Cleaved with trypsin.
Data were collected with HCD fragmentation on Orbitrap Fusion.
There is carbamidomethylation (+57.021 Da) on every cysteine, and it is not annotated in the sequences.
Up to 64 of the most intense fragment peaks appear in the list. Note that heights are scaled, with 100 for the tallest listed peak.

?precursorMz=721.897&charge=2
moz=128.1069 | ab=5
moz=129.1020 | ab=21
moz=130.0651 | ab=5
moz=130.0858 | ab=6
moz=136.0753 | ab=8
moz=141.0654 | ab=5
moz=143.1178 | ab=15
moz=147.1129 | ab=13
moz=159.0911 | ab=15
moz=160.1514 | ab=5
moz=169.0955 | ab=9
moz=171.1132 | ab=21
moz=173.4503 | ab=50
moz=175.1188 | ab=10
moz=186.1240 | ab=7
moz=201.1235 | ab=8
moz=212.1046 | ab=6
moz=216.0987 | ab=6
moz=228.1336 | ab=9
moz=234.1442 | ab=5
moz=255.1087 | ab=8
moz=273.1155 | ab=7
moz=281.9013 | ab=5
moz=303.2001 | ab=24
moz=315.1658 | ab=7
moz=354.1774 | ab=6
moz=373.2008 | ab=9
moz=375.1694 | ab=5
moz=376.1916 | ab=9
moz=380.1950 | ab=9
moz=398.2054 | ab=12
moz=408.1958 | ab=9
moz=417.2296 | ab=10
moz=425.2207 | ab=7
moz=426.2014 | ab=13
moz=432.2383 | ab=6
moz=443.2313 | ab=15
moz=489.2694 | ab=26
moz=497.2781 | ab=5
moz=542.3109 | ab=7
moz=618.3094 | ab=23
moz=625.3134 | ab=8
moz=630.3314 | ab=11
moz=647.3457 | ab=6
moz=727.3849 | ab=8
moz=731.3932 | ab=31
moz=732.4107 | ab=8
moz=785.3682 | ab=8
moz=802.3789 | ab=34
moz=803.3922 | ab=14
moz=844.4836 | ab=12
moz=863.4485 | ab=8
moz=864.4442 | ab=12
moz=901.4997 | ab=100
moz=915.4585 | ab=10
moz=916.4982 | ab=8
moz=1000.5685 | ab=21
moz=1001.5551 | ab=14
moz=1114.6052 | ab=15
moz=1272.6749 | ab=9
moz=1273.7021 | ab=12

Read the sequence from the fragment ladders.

For the precursor at m/z 721.897 in charge state 2+, the neutral mass is 1441.779 Da.

y ions read from the C-terminal end; the starting point is water plus a proton (19.018):
y1 147.1129: +128.0951 = K
y? 303.2001: +156.0872 = a mass that would fit R, or G + V
y? 432.2383: +129.0382 = E
y? 489.2694: +57.0311 = G
y? 618.3094: +129.0400 = E
y? 731.3932: +113.0838 = L/I
y? 844.4836: +113.0904 = L/I
y? 901.4997: +57.0161 = G
y? 1000.5685: +99.0688 = V
y? 1114.6052: +114.0367 = N
y? 1272.6749: +158.0697 = a mass that would fit A + S, or G + T
From: last y ion; to: whole peptide (MH+); difference: 170.11 = a mass that would fit A + V, or G + L/I

Take a proton (1.007) as the start and read the b series from the N-terminus:
b2 171.1132: +170.1059 = a mass that would fit A + V, or G + L/I
b3 228.1336: +57.0204 = G
b5 443.2313: +215.0977 = a mass that would fit N + T, or Q + S

Across the two ladders, b 228.1336 to the complement of y 1114.6052: 101.06 = T

Partial sequence: {170.1059}GTNVGLLEGE{156.0872}K. L is written for L/I.

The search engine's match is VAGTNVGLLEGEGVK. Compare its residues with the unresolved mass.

VA accounts for the 170.1059 gap (calc. 170.106).
GV accounts for the 156.0872 gap (calc. 156.090).
Its calculated mass is 1441.778 Da, and the precursor gives 1441.779.

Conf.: 99%
Peak labels:
ion	m/z
y1-H2O	129.1020
y1-NH3	130.0858
a2	143.1178
y1	147.1129
b2	171.1132
int. TN	216.0987
b3	228.1336
y3	303.2001
int. TNV	315.1658
b5-H2O	425.2207
b5-NH3	426.2014
y4	432.2383
b5	443.2313
y5	489.2694
y6	618.3094
y7	731.3932
y8	844.4836
y9	901.4997
y10	1000.5685
y11	1114.6052
y13	1272.6749